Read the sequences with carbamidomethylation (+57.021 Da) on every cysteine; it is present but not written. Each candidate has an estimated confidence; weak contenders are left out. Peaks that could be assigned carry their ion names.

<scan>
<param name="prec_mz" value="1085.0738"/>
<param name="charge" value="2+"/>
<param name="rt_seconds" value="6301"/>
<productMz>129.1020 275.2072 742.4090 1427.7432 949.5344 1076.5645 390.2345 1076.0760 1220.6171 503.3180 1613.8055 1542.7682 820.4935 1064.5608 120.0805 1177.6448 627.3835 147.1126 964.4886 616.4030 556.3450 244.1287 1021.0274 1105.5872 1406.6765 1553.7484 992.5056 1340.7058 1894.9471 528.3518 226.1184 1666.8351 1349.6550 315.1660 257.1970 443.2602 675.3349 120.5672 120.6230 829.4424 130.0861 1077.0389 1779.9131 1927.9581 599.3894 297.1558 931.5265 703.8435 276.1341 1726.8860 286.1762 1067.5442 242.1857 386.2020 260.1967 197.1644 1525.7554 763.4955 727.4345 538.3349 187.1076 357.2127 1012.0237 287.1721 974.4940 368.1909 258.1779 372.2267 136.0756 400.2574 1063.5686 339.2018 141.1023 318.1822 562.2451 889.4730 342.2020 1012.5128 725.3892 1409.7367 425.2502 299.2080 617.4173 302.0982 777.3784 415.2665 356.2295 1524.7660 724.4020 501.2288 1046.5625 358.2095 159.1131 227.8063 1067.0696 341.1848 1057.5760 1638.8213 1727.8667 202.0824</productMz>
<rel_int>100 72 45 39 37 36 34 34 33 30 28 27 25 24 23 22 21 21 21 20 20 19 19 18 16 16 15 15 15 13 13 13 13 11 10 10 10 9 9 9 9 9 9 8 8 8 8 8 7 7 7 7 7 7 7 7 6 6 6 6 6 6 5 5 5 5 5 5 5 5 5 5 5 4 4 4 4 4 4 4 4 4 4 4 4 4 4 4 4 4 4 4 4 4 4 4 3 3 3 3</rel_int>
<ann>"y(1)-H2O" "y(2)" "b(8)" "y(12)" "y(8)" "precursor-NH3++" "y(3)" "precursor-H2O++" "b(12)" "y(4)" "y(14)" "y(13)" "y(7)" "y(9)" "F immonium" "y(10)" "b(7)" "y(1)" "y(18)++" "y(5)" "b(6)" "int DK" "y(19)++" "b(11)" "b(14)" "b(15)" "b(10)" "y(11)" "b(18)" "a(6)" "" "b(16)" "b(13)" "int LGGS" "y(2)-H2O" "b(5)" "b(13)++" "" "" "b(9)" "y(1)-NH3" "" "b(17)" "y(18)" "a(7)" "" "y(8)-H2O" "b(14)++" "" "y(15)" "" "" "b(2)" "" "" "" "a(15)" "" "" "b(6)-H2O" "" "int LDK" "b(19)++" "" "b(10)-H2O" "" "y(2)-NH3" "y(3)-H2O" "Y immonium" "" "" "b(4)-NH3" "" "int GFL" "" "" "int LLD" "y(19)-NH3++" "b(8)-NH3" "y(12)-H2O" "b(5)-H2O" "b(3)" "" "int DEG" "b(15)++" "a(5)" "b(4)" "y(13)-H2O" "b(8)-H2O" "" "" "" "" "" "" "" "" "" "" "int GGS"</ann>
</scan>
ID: KLGGSLADSYLDEGFLLDKK [99%]
Calculated mass: 2168.1365 Da
Share of listed intensity explained: 86%
Bonds covered: 19 of 19
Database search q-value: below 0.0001
Observed mass: 2168.133 Da
Residues the ladder does not order: none

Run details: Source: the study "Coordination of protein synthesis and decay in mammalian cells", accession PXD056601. This one is from Mus musculus. The digest was prepared with trypsin. How were the spectra acquired? On Orbitrap Exploris 480, using HCD.